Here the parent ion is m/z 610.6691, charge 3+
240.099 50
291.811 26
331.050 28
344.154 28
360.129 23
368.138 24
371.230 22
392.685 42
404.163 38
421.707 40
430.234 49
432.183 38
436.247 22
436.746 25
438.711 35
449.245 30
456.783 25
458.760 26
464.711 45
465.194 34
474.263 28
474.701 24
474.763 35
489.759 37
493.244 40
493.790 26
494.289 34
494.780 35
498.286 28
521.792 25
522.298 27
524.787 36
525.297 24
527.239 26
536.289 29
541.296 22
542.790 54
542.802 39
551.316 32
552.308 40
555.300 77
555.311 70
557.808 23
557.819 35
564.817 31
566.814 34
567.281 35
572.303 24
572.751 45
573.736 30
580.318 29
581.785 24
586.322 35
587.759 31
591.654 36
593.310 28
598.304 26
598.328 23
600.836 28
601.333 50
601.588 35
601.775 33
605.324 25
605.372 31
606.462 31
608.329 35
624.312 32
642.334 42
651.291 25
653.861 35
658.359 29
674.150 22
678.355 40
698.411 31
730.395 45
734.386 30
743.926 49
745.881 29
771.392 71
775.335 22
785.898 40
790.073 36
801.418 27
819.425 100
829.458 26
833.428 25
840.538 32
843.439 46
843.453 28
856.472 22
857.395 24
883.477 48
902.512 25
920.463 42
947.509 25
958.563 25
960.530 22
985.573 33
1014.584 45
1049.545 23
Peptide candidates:
* RNGQVSQLKSQESQIK - 90%
Theoretical neutral mass: 1828.9755 Da; Mass error: +5.4 ppm; Explained intensity: 18%; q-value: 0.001; Measured neutral mass: 1828.985 Da
Fragment ions: y3-NH3 at 371.230, y8++ at 474.263, y9-H2O++ at 521.792, y9-NH3++ at 522.298, b10-NH3++ at 541.296, b5 at 555.300, y5-H2O at 586.322, b11-NH3++ at 605.324, b6 at 642.334, b12++ at 678.355, b14++ at 785.898, y7-H2O at 801.418, y7 at 819.425, b15-H2O++ at 833.428, b8 at 883.477, y8 at 947.509

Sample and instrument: The sample was sourced from Mus musculus. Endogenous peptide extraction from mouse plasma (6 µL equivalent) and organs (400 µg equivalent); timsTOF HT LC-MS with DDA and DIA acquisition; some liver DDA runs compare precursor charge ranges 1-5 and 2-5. Sample conditions: material: muscle; extract: endogenous peptide extract. The peptides were analyzed without enzymatic digestion. The measurements were made on timsTOF HT.